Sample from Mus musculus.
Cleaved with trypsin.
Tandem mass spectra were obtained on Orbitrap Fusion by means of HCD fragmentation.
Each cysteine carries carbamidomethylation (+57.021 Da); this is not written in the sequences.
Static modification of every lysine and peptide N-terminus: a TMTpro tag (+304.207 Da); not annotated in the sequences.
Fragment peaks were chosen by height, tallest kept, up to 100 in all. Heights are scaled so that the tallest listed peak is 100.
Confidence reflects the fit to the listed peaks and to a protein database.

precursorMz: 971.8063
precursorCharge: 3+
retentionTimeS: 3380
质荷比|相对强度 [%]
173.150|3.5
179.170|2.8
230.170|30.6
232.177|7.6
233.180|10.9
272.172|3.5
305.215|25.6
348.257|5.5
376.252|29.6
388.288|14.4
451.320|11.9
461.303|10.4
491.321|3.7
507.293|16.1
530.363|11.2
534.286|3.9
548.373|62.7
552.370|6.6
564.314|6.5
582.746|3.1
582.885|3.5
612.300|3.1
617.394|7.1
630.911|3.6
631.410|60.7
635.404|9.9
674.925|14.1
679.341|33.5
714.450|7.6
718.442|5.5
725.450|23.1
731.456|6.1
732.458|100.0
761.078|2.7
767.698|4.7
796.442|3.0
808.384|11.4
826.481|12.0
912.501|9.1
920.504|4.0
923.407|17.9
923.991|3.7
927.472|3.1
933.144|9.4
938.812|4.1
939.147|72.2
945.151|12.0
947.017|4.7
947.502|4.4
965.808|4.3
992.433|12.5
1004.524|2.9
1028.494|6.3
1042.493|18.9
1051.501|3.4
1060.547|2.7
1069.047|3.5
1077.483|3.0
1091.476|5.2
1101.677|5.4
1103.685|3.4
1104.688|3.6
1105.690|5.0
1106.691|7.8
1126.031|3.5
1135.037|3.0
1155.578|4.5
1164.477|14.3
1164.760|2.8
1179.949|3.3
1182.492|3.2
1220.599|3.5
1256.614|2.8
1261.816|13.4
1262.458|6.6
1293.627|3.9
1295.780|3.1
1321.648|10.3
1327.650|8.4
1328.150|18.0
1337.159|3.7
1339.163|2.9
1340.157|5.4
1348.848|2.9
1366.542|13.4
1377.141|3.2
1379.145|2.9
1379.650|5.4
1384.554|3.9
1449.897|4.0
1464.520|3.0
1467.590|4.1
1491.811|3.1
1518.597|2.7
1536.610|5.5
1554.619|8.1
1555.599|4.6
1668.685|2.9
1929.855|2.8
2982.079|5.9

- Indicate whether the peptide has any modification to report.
  Yes, the peptide carries phosphorylation on S7.

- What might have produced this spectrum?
  AMGDEDS[+79.9663]GDSDTSPKPSPK
Confidence: very high, 99%
Other candidates: nothing close

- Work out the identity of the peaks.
  732.458: y4, 939.147: precursor-H3PO4+++, 548.373: y2, 631.410: y6++, 679.341: b4, 376.252: b1, 305.215: tag ion, 725.450: y8++, 1042.493: b15-H3PO4++, 923.407: b6, 507.293: b2, 1164.477: b9-H3PO4, 674.925: y7++, 1261.816: y6, 1366.542: b11-H3PO4, 992.433: b7-H3PO4, 826.481: y10++, 451.320: y1, 808.384: b5, 530.363: y2-H2O, 635.404: y3, 912.501: y12++, 1554.619: b13-H3PO4, 714.450: y4-H2O, 617.394: y3-H2O, 1262.458: b9, 564.314: b3, 718.442: TSPK internal, 348.257: a1, 1091.476: b15++, 947.017: y13-H3PO4++, 965.808: precursor-H2O+++, 1467.590: b12-H3PO4, 1449.897: y8, 582.885: y5++, 1069.047: y15-H3PO4++, 1220.599: y18-H3PO4++, 1464.520: b11, 1348.848: y7, 1004.524: y14-H3PO4++, 1164.760: y5

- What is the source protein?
  Disks large-associated protein 1 (Dlgap1, Q9D415), residues 356 to 374.

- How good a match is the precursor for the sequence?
  Calc. m/z 971.8050, error +1.3 ppm.

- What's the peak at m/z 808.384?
  The ion observed at m/z 808.384 is b5. It represents the first 5 residues (AMGDE), charge 1+.